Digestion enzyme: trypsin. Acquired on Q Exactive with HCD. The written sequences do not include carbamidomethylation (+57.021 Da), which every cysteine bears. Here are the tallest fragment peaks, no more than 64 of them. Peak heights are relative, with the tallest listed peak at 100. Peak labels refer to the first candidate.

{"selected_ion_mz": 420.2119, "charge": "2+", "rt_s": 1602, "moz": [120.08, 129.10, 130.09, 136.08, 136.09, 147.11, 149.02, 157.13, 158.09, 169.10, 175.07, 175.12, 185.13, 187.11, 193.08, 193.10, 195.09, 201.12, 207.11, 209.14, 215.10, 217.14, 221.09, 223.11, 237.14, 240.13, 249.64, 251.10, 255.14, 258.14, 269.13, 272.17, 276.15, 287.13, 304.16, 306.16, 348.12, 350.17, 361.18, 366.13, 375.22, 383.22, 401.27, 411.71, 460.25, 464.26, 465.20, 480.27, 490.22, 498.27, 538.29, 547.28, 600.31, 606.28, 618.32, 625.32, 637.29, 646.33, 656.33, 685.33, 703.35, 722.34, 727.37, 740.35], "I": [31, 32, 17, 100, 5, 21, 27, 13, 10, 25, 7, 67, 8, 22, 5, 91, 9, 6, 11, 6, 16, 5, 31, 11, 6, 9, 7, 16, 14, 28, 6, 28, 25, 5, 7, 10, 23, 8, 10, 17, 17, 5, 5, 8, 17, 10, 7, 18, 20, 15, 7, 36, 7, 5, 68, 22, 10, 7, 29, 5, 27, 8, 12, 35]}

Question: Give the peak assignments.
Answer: 136.08 [imm Y], 740.35 [y6+], 129.10 [y1-H2O+], 258.14 [y2-H2O+], 276.15 [y2+], 348.12 [internal DSY-H2O], 187.11 [a2+], 625.32 [y5+], 147.11 [y1+], 375.22 [y3+], 366.13 [internal DSY], 130.09 [y1-NH3+], 215.10 [b2+], 722.34 [y6-H2O+], 350.17 [internal SYV], 465.20 [b4+], 538.29 [y4+]

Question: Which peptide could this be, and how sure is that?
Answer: VDSYVEK
Posterior probability: 0.99
Close rivals: -

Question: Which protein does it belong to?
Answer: Metal cation symporter ZIP8 (SLC39A8, Q9C0K1), residues 192 to 198.

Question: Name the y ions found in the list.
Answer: y1, y2, y3, y4, y5 and y6.

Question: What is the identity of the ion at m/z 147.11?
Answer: The peak at m/z 147.11 belongs to y1+, i.e. the last residue (K), charge 1+.

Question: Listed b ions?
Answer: b2 and b4.